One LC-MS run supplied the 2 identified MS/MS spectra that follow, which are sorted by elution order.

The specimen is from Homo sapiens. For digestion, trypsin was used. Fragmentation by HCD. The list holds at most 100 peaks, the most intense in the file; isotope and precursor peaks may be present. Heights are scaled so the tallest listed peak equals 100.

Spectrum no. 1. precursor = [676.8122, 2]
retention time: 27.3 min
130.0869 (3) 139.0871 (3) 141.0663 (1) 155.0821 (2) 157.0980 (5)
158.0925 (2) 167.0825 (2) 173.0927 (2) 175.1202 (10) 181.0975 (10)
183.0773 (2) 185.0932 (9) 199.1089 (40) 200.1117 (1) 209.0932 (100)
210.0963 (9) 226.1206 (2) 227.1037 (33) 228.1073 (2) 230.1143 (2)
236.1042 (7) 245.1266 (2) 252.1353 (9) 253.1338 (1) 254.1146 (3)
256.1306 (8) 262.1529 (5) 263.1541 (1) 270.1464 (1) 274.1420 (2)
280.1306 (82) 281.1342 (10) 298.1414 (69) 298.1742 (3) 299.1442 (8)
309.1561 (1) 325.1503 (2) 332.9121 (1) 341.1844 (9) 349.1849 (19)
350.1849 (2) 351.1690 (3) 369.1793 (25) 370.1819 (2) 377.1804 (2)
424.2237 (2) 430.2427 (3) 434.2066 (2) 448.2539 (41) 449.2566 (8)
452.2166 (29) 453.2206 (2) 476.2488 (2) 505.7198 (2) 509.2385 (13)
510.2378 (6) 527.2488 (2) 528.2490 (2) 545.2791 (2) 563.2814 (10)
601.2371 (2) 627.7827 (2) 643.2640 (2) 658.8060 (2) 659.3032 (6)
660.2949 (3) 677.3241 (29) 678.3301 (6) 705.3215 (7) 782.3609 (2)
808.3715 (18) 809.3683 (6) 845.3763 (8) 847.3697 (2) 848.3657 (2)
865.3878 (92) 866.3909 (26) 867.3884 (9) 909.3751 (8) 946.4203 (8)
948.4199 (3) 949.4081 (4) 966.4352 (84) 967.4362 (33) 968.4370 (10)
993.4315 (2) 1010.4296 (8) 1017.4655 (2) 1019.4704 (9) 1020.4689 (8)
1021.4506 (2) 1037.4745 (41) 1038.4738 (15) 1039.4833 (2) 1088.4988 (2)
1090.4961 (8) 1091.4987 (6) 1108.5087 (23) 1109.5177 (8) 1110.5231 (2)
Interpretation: [+42.0106]-TTAATGMNDVSSR, confident, 99%
PTMs: acetylation on the N-terminus; Chemical formula: C52H89N17O23S; Intensity explained: 59%; Order not fixed by the main ion series: T1-T2, M7-N8
Fragment annotation:
865.3878: y8
966.4352: y9
298.1414: b3-H2O
448.2539: y4
1037.4745: y10
227.1037: b2-H2O
967.4362: y9 isotope
866.3909: y8 isotope
369.1793: b4-H2O
1108.5087: y11
349.1849: y3
808.3715: y7
1038.4738: y10 isotope
563.2814: y5
175.1202: y1
968.4370: y9 2nd isotope
1019.4704: y10-H2O
867.3884: y8 2nd isotope
256.1306: int. VSS-H2O
1109.5177: y11 isotope
449.2566: y4 isotope
299.1442: b3-H2O isotope
1020.4689: y10-H2O isotope
1090.4961: y11-H2O
1091.4987: y11-H2O isotope
809.3683: y7 isotope
262.1529: y2
949.4081: y9-NH3
660.2949: y6-NH3
430.2427: y4-H2O
948.4199: y9-H2O
527.2488: b6-H2O
350.1849: y3 isotope
370.1819: b4-H2O isotope
848.3657: y8-NH3
1039.4833: y10 2nd isotope
1110.5231: y11 2nd isotope
847.3697: y8-H2O
173.0927: int. TA
155.0821: int. TA-H2O
230.1143: int. ATG
158.0925: y1-NH3
274.1420: int. VSS
245.1266: y2-NH3
528.2490: b6-H2O isotope
228.1073: b2-H2O isotope
263.1541: y2 isotope

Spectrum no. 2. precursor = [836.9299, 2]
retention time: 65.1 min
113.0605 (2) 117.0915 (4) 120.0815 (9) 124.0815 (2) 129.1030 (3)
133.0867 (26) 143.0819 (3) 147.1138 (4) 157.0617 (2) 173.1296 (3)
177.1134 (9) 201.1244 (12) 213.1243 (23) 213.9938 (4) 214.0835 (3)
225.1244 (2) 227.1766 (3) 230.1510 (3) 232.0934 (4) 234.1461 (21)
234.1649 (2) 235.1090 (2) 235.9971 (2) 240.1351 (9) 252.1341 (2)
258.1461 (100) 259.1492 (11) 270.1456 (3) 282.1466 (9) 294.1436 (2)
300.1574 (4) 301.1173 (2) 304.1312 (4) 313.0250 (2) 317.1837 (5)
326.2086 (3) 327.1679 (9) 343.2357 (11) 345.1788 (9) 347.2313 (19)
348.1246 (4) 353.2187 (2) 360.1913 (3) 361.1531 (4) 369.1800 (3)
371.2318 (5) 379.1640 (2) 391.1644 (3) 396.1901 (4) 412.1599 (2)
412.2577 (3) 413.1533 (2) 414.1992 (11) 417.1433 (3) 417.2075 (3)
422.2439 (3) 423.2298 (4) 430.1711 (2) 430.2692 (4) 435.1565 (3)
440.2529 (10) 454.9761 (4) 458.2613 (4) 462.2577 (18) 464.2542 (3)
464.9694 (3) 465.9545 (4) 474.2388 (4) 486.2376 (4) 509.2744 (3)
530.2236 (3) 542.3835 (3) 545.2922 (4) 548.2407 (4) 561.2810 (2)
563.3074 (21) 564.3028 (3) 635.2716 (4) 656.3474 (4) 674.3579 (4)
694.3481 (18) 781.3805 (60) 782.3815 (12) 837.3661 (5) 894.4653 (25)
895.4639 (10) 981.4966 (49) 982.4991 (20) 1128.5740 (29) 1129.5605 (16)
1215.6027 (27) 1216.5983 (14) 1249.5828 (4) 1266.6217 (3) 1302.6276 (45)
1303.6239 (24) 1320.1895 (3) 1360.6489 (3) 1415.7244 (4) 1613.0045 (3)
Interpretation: SGLLSSFSLSMTDLSK, confident, 99%
PTMs: none; Chemical formula: C72H121N17O26S; Intensity explained: 69%; Order not fixed by the main ion series: S1-L3
Fragment annotation:
258.1461: b3
781.3805: y7
981.4966: y9
1302.6276: y12
1128.5740: y10
1215.6027: y11
894.4653: y8
1303.6239: y12 isotope
563.3074: y5
234.1461: y2
982.4991: y9 isotope
347.2313: y3
462.2577: y4
694.3481: y6
1216.5983: y11 isotope
782.3815: y7 isotope
201.1244: int. LS
343.2357: a4
259.1492: b3 isotope
440.2529: b5-H2O
895.4639: y8 isotope
120.0815: imm(F)
240.1351: b3-H2O
371.2318: b4
147.1138: y1
458.2613: b5
545.2922: b6
674.3579: b7-H2O
1415.7244: y13
430.2692: a5
348.1246: int. MTD
435.1565: int. SMTD
129.1030: y1-H2O
227.1766: int. LL
230.1510: a3
173.1296: int. LS-CO
353.2187: b4-H2O
235.1090: int. SF